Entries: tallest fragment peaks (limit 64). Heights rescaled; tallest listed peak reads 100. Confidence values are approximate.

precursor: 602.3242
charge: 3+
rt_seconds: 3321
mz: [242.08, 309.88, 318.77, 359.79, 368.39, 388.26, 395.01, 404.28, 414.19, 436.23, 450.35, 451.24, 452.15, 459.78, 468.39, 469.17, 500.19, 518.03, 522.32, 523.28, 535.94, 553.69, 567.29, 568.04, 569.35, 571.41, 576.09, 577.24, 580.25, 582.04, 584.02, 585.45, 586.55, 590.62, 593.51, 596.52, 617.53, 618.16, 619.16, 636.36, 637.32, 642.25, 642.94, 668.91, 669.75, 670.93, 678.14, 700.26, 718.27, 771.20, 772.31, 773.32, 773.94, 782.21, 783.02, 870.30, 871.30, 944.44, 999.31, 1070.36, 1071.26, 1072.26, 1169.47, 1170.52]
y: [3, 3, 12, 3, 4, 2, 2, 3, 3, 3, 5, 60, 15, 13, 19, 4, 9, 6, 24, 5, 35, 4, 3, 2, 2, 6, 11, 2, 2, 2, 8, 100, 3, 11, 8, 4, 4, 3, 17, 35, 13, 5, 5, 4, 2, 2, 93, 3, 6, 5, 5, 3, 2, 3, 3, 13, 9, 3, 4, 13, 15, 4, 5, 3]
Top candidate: LQEAEEAVEAVNAK[TMTpro]
Probability correct: 99%
Modified residues: a TMTpro tag on K14; Theoretical neutral mass: 1803.9539 Da; Share of listed intensity explained: 70%; Cleavages seen: 8 of 13; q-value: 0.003
Explained peaks:
451.24	y1
522.32	y2
636.36	y3
318.77	y3 2+
468.39	y6 2+
242.08	b2
700.26	b6
870.30	b8
500.19	b9 2+
1070.36	b10
535.94	b10 2+
1169.47	b11
585.45	b11 2+
642.25	b12 2+
678.14	b13 2+
576.09	b11-H2O 2+
414.19	a4
452.15	y1 isotope
523.28	y2 isotope
637.32	y3 isotope
1170.52	b11 isotope

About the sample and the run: The sample was obtained from Homo sapiens. Protein cleavage by trypsin. The measurements used Orbitrap Fusion Lumos as the mass spectrometer and CID for fragmentation. Expect fragment mass errors of up to 0.5 m/z.